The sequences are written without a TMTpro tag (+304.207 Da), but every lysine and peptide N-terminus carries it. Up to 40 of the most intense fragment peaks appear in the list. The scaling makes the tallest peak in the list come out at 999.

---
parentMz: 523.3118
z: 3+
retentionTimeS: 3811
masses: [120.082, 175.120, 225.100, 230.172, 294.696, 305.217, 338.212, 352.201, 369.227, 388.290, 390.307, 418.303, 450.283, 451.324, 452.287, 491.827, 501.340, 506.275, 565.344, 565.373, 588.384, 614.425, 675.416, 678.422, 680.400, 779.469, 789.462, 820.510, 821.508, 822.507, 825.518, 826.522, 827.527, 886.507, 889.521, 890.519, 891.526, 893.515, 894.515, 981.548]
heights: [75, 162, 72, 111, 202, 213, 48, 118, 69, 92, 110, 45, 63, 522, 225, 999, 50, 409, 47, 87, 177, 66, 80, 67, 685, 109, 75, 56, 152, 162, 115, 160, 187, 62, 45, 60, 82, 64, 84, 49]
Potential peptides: {"FLDVNSHK": "almost certain, 99%"}
Molecular formula: C59[13C]14H116N14[15N]4O19 | Monoisotopic mass: 1566.9015 Da | Precursor mass error: +7.7 ppm | Intensity explained: 41% | Backbone bonds with an ion: 7 of 7 | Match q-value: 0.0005 | Observed mass: 1566.914 Da | Order not fixed by the main ion series: none
Assignments: 451.324 -> y1 +K | 588.384 -> y2 +H | 294.696 -> y2++ | 675.416 -> y3 +S | 338.212 -> y3++ | 789.462 -> y4 +N | 452.287 -> b1 +F | 565.373 -> b2 +L | 680.400 -> b3 +D | 779.469 -> b4 +V | 893.515 -> b5 +N | 120.082 -> imm(F) | 305.217 -> whole tag

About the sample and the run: The biological material was derived from Mus musculus. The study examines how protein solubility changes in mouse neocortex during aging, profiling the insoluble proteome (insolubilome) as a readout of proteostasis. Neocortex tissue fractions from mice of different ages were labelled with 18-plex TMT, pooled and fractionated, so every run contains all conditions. Sample details: run type: fraction series; material: neocortex; fraction: basic pH fraction 20. Proteins were cut into peptides with trypsin. The peptide ions were fragmented by HCD; the mass spectrometer was Orbitrap Exploris 480.